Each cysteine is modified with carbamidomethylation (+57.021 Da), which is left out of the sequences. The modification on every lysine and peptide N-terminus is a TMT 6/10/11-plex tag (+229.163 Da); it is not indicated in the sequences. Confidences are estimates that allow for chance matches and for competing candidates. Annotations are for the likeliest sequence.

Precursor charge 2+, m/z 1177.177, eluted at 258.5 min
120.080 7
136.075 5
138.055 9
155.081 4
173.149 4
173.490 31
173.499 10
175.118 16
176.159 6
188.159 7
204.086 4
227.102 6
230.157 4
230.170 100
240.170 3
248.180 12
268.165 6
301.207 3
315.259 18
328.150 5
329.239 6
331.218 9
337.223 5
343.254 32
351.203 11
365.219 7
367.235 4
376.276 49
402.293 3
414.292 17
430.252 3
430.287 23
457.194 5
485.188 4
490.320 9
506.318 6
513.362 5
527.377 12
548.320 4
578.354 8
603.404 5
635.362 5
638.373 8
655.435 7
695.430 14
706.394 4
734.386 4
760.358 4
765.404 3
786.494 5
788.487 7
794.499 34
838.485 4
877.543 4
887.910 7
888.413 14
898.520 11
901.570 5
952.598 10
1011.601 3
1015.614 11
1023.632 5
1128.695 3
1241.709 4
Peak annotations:
- 175.118: y1 +R
- 952.598: y9
- 1023.632: y10 +A
- 1241.709: y12 +SM
- 343.254: b1 +L
- 414.292: b2 +A
- 527.377: b3 +L
- 655.435: b4 +Q
- 898.520: b6 +QD
- 1011.601: b7 +L
- 315.259: a1
- 268.165: internal PGL
- 367.235: internal PGLV
- 230.170: tag ion
Peptide call: LALQQDLTSMAPGLVIQAVR (0.99)
PTMs: only the fixed ones
Formula: C101[13C]4H182N27[15N]O30S
Monoisotopic mass: 2352.3402 Da
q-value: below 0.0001
Protein match: Erlin (ERLIN2, A0A5G2QQ72)
Position in protein: 195-214
Protein's organism: Sus scrofa

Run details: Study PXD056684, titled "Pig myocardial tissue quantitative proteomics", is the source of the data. The sample derives from Sus scrofa domesticus. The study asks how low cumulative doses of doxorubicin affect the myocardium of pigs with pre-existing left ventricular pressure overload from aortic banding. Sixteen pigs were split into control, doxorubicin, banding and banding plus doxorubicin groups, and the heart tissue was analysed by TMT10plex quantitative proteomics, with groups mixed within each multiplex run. The sample: strain: Large White; material: myocardial tissue. Proteolysis: trypsin. These are HCD spectra acquired on Orbitrap Fusion.